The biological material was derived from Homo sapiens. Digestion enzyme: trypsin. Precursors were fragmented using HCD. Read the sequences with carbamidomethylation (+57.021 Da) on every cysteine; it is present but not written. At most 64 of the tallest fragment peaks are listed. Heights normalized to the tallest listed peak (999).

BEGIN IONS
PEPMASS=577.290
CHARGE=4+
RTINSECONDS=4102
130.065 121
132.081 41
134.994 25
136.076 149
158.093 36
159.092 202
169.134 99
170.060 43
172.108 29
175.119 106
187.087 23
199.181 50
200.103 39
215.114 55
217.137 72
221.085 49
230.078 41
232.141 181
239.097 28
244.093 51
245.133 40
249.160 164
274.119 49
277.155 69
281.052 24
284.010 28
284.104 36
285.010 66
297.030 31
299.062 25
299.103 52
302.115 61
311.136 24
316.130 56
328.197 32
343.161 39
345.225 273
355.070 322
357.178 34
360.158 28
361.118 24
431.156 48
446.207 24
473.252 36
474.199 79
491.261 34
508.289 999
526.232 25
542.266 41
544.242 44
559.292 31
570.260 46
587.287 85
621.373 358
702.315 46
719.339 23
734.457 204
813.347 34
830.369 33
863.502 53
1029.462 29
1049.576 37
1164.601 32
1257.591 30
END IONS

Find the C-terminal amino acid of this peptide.
Arginine (R).

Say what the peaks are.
{"y4": 508.289, "y5": 621.373, "y3": 345.225, "y6": 734.457, "immonium W": 159.092, "y2": 232.141, "internal IY-CO": 249.160, "immonium Y": 136.076, "y1": 175.119, "b5": 587.287, "b4": 474.199, "a2": 217.137, "internal IY": 277.155, "internal DW": 302.115, "internal WE": 316.130, "y2-NH3": 215.114, "y7": 863.502, "internal DQ": 244.093, "internal DW-CO": 274.119, "internal DWE": 431.156, "b6": 702.315, "b5-NH3": 570.260, "internal LDWE": 544.242, "internal DN": 230.078, "b2": 245.133, "internal QA": 200.103, "internal DNI": 343.161, "y8": 1049.576, "y1-NH3": 158.093, "internal IDQ": 357.178, "y4-NH3": 491.261, "b7-NH3": 813.347, "b7": 830.369, "y3-NH3": 328.197, "y9": 1164.601, "a5": 559.292, "b11": 1257.591, "b9": 1029.462, "internal QA-CO": 172.108, "b3": 360.158, "internal MDN": 361.118, "a4": 446.207}

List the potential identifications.
LMDNIDQAQLDWELIYIGR (probable)

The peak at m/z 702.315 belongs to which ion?
The peak at m/z 702.315 is b6: the first 6 residues (LMDNID), charge 1+.

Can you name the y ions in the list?
y1, y2, y3, y4, y5, y6, y7, y8 and y9.

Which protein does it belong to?
Procollagen galactosyltransferase 2 (COLGALT2, Q8IYK4), residues 452 to 470.